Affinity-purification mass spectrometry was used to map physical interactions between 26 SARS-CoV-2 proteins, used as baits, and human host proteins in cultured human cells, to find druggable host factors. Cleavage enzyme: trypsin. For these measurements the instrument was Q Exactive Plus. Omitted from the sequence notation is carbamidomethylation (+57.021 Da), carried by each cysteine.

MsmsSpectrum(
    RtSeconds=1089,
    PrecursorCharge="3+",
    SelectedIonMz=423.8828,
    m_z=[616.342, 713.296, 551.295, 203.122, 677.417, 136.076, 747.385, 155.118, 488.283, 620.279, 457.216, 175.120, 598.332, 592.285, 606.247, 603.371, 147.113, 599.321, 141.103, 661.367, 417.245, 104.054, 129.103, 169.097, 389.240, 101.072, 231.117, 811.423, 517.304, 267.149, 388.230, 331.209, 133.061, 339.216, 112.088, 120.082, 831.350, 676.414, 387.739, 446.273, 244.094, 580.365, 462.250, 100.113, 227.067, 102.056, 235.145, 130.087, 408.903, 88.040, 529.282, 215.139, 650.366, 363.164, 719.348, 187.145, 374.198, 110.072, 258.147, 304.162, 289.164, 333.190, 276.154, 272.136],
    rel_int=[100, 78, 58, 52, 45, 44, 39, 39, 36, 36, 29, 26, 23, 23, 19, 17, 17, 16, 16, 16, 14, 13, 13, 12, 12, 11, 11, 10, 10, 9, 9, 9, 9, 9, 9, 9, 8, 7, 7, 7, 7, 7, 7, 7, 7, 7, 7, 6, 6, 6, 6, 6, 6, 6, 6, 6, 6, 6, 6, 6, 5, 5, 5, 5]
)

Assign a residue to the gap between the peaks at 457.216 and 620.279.
Gap 163.063: tyrosine (Y), residue mass 163.063.

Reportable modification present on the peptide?
No modification to report.

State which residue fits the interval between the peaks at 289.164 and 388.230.
Between the peaks lies a gap of 99.066, matching valine (V), for which the residue mass is 99.068.

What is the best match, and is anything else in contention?
RGENYVYVNR, probability 0.99

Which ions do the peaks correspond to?
551.30: y4; 136.08: imm(Y); 620.28: b5; 457.22: b4; 175.12: y1; 592.29: a5; 388.23: y3; 112.09: imm(R-NH3); 102.06: imm(E); 650.37: y5; 719.35: b6; 289.16: y2; 276.15: y4(2+); 272.14: y2-NH3
Probable second peptide in the scan: VMQALER (2+, m/z 423.73): 231.12: b2; 304.16: y2; 417.25: y3; 488.28: y4; 616.34: y5; 747.39: y6